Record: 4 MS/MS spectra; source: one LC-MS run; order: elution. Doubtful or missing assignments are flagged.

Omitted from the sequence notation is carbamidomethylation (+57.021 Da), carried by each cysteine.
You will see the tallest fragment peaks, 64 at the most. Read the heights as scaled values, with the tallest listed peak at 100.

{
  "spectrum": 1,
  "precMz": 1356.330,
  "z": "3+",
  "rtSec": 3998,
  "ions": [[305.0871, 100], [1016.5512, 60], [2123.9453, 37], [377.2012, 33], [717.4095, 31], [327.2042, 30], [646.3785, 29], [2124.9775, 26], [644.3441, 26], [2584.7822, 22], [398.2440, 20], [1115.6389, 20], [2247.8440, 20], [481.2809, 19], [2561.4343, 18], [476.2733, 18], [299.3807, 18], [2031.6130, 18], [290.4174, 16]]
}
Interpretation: VLNATYVTDDSGTGIVHQAPAFGEDDYNVAVEAGIVTEK picked at isotope +1
Reliability: 50%
Competing matches: VLNATYVTDDSGTGIVHQAPAFGEDDYN[Deamidated]VAVEAGIVTEK (confidence 10%)
Either deamidation, or the instrument picked a heavier isotope.
Measured neutral mass: 4065.968 Da (M+1 peak)
Marked peaks, assuming the first: y3 (377.2012) | y4 (476.2733) | y6 (646.3785) | y7 (717.4095) | y10 (1016.5512) | y11 (1115.6389) | b3 (327.2042) | b4 (398.2440) | b5-H2O (481.2809) | b6-H2O (644.3441)

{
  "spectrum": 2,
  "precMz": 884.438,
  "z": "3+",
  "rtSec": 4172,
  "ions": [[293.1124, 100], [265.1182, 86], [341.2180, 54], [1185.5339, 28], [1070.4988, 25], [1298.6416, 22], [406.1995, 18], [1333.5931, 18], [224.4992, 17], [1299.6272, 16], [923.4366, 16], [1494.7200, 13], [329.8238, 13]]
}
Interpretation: EYLINLIDSPGHIDFSSEVSTASR picked at isotope +1
Reliability: 70%
Competing matches: EYLIN[Deamidated]LIDSPGHIDFSSEVSTASR (confidence 15%)
Either deamidation, or the instrument picked a heavier isotope.
Measured neutral mass: 2650.292 Da (M+1 peak)
Marked peaks, assuming the first: y9 (923.4366) | y10 (1070.4988) | y11 (1185.5339) | y12 (1298.6416) | b2 (293.1124) | b3 (406.1995) | a2 (265.1182) | int(LIN) (341.2180)

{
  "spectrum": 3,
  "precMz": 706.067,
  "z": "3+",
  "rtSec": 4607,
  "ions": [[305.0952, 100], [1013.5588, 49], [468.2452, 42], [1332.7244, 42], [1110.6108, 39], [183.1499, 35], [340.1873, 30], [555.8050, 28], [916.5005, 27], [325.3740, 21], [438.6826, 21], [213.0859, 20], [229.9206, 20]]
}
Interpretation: LVPLEAGIPDPPGLSEELLR picked at isotope +1
Reliability: 60%
Measured neutral mass: 2115.179 Da (M+1 peak)
Marked peaks: y8 (916.5005) | y9 (1013.5588) | y10 (1110.6108) | y10^2 (555.8050) | int(PLE) (340.1873) | int(PLEAG) (468.2452)

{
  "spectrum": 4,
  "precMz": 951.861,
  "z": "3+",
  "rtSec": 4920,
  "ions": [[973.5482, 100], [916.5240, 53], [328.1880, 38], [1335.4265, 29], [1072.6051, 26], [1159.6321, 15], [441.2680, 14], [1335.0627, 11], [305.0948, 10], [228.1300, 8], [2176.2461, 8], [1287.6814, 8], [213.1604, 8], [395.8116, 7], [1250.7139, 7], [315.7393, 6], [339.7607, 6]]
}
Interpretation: IVDLIQQNLNVSEVQSVGPLEAAIFR picked at isotope +1
Reliability: 85%
Matched intensity: 76%
Measured neutral mass: 2852.561 Da (M+1 peak)
Marked peaks: y8 (916.5240) | y9 (973.5482) | y10 (1072.6051) | y11 (1159.6321) | y12 (1287.6814) | b2 (213.1604) | b3 (328.1880) | b4 (441.2680) | b11 (1250.7139)

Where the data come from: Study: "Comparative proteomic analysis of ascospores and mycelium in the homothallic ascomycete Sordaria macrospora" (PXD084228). Biological source: Sordaria macrospora. Sample details: genotype: wild type; medium: SWG medium. Proteolysis: trypsin. The fragmentation method was HCD, and the measurements were made on Q Exactive HF.